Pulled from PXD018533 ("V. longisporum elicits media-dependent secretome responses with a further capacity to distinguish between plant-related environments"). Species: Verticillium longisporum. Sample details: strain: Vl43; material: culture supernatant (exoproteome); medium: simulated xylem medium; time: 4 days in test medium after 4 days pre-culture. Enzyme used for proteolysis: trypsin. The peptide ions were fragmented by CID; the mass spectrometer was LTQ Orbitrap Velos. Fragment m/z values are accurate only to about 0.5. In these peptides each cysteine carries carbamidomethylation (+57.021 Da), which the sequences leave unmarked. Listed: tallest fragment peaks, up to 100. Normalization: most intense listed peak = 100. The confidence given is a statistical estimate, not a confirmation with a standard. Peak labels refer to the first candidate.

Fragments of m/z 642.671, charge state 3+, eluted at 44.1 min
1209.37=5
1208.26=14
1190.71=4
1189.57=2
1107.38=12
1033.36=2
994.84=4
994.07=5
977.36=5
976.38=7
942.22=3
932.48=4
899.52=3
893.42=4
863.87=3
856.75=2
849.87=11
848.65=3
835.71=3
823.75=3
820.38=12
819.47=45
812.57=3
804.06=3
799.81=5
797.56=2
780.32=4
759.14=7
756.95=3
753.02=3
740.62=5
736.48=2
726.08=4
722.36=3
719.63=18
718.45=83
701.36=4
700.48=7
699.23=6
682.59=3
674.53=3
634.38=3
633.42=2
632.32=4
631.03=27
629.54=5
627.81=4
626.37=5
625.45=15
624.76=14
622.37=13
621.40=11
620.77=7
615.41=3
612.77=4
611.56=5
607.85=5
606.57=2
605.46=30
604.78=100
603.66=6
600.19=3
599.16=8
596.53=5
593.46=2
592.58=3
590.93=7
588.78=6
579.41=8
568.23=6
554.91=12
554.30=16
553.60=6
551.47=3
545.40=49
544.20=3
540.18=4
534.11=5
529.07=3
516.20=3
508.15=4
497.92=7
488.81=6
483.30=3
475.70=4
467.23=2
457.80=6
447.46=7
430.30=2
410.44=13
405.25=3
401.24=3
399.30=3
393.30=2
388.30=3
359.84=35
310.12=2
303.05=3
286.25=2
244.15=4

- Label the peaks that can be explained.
  303.05	y3 +AGR
534.11	y6 +SSG
621.40	y7 +S
718.45	y8 +P
819.47	y9 +T
410.44	y9++
932.48	y10 +I
1033.36	y11 +T
310.12	b3 +LPV
780.32	b7
893.42	b8 +I
1107.38	b10 +TI
554.30	b10++
604.78	b11++ +T
599.16	b6-H2O
545.40	b10-H2O++
359.84	y8++ or y4
849.87	y17-NH3++ or y17-H2O++
600.19	b6-H2O 13C
719.63	y8 13C
820.38	y9 13C

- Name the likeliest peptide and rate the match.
  LPVYSGYITITPSSSGAGR
Assignment confidence: 99%

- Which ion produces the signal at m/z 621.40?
  m/z 621.40 is assigned as y7, that is, the last 7 residues (SSSGAGR), charge 1+.

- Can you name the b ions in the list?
  b3, b7, b8, b10 and b11.

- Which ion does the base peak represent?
  m/z 604.78: b11++, the first 11 residues (LPVYSGYITIT), charge 2+.

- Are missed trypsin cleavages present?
  There are none.